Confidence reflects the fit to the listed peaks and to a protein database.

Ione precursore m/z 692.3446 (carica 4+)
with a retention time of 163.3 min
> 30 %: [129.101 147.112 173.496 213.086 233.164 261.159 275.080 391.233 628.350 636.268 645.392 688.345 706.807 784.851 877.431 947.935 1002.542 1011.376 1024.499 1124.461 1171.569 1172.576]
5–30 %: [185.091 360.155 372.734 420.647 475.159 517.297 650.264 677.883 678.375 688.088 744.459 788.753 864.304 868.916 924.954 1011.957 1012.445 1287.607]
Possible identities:
  GGC(cam)EAIVDTGTSLLVGPVEEVKELQK with a calcium ion in place of two protons (+37.947 Da) (unlocalised): 0.40
Measured neutral mass: 2765.349 Da
Ion assignments:
ion	m/z
y1-H2O	129.101
y1	147.112
b3	275.080
y6++	372.734
b5	475.159
y4	517.297
y11++	628.350
y5	645.392
y12++	677.883
precursor-NH3++++	688.088
precursor-NH3++++ 13C	688.345
y6	744.459
y8	1002.542

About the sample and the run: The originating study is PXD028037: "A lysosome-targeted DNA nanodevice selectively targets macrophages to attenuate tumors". The sample material stems from Mus musculus. Cells lysed in 4% sodium deoxycholate, reduced with DTT, alkylated with iodoacetamide, trypsin digested overnight, SDC removed by TFA precipitation, desalted on Oasis HLB µElution plate; LC-MS/MS on Orbitrap Fusion Lumos. Proteins were subjected to digestion with trypsin. Peptides were fragmented with HCD and the spectra were recorded on Orbitrap Fusion Lumos.